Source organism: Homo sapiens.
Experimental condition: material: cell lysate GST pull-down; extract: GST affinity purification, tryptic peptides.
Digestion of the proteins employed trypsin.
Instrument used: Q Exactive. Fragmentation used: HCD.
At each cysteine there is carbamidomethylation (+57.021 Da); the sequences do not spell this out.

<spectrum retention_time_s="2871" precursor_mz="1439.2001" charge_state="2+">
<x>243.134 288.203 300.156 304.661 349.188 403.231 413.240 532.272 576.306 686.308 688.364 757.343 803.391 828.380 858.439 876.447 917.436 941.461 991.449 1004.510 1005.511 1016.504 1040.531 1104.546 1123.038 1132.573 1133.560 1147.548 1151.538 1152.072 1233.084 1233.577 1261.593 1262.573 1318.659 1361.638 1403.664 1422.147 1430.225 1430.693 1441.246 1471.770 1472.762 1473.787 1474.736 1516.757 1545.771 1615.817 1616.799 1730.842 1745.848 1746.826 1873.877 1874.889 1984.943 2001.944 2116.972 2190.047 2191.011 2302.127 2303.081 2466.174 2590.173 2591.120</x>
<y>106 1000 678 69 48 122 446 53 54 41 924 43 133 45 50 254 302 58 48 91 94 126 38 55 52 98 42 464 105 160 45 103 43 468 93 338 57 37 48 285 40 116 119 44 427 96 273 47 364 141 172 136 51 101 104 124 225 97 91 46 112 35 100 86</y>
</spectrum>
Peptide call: (fo)-TLGLYGKDQQEAALVDMVNDGVEDLR (prob. 90%)
Monoisotopic mass: 2876.3862 Da
Precursor mass error: -0.2 ppm
Matched intensity: 85%
Bonds covered: 22 of 25
Source protein: Glutathione S-transferase P (GSTP1, P09211)
Location: 76-101
Neutral mass: 2876.386 Da
Order not shown by the fragments: T1-L2, G21-V22, L25-R26
Fragment assignments:
mz,ion
288.203,y2
688.364,y6
300.156,b3
1262.573,y11
1147.548,y10
413.240,b4
1474.736,y13
1616.799,y15
1361.638,y12
917.436,y8
1430.693,p-NH3²⁺
1545.771,y14
876.447,b8
2116.972,y19
1745.848,y16
1730.842,b16
803.391,y7
1016.504,y9
2001.944,y18
403.231,y3
243.134,b2
1151.538,y21²⁺
1984.943,y18-NH3
1233.577,y22²⁺ 13C
1874.889,y17 13C
2590.173,b24
1132.573,b10
2190.047,b20
1516.757,b14
1005.511,b9 13C
1004.510,b9
1403.664,b13
576.306,b5
532.272,y4
1123.038,y20²⁺
1873.877,y17
858.439,b8-H2O
349.188,int YGK
1615.817,b15
2302.127,y21
1233.084,y22²⁺
1261.593,b11